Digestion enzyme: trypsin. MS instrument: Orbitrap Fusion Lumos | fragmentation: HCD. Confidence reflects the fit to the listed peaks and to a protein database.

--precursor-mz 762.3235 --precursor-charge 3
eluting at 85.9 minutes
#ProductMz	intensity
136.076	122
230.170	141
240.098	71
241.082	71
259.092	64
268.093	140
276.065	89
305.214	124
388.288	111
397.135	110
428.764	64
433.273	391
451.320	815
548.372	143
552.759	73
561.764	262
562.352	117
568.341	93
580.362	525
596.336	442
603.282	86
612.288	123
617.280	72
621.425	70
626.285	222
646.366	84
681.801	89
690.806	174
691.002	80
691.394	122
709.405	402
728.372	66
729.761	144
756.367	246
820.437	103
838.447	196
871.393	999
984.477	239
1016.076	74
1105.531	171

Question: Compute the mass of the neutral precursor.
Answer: 2283.949 Da [(m/z − 1.00728) × 3].

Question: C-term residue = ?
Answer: Lysine, written K.

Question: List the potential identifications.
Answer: [+304.2071]-GAYC[+57.0215]DLS[+79.9663]S[+79.9663]EEEEK[+304.2071] [almost certain, 99%]

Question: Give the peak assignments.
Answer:
b5	871.393
y1	451.320
y2	580.362
b3	596.336
y3	709.405
b2	433.273
b4	756.367
b6	984.477
y4	838.447
whole tag	305.214
y3-H2O	691.394
immonium Y	136.076
y2-H2O	562.352
y4-H2O	820.437
a3	568.341
C[+57.0215]D internal	276.065
EE-H2O internal	241.082
a4	728.372
EE internal	259.092

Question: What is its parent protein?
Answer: RING finger protein 113A (Rnf113a2, Q9D7A3), residues 78 to 90.

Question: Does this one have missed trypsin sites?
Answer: No.

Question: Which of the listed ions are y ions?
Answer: y1, y2, y3 and y4.

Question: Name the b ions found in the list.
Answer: b2, b3, b4, b5 and b6.